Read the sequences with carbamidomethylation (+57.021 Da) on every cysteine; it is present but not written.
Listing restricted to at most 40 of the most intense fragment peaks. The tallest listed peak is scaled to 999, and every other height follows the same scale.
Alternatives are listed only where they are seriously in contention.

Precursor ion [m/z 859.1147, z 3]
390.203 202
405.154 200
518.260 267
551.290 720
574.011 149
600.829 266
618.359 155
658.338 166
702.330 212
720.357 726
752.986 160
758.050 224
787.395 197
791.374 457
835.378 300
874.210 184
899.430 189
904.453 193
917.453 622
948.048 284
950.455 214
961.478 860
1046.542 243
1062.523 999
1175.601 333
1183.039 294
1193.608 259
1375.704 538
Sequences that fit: {"WAM(ox)LGTLGAIAVEALTGIAW(ox)QDAGK": 0.30, "W(ox)AMLGTLGAIAVEALTGIAW(ox)QDAGK": 0.10}
Measured neutral mass: 2574.322 Da
Peak annotations under the best match:
390.203 202 y4
405.154 200 b3
518.260 267 y5
551.290 720 unknown
574.011 149 unknown
600.829 266 unknown
618.359 155 unknown
658.338 166 unknown
702.330 212 y6-H2O
720.357 726 unknown
752.986 160 unknown
758.050 224 unknown
787.395 197 unknown
791.374 457 y7
835.378 300 unknown
874.210 184 unknown
899.430 189 b9-H2O
904.453 193 y8
917.453 622 b9
948.048 284 unknown
950.455 214 unknown
961.478 860 y9
1046.542 243 unknown
1062.523 999 y10
1175.601 333 y11
1183.039 294 unknown
1193.608 259 unknown
1375.704 538 y13

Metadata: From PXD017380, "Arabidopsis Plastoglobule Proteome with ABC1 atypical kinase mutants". The analysed material came from Arabidopsis thaliana. Experimental condition: strain: Col-0; time: 2.5 weeks growth; medium: soil, 16 hour photoperiod. Proteins were digested with trypsin. Instrument = Q Exactive.